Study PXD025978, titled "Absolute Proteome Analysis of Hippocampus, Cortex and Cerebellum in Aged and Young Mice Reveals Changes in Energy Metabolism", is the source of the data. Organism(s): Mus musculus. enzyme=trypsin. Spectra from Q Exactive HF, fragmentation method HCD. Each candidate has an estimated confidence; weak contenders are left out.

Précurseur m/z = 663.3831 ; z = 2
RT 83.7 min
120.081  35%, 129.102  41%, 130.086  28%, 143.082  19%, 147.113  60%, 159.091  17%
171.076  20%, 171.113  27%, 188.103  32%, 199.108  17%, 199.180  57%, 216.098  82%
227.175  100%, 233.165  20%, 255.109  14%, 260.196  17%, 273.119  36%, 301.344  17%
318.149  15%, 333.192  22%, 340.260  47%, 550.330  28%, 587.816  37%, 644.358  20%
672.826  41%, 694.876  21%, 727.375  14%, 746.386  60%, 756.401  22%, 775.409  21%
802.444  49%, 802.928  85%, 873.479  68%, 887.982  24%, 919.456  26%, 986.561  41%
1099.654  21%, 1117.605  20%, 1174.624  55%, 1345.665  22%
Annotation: 147.11 y1; 333.19 y2; 199.11 b2; 129.10 y1-H2O; 130.09 y1-NH3; 171.11 a2; 159.09 imm W
Likeliest peptide: PTAQQLQILWK, about even; VPGRVDGQTRLK, less likely
The fragments do not clearly separate these candidates.
Precursor neutral mass: 1324.752 Da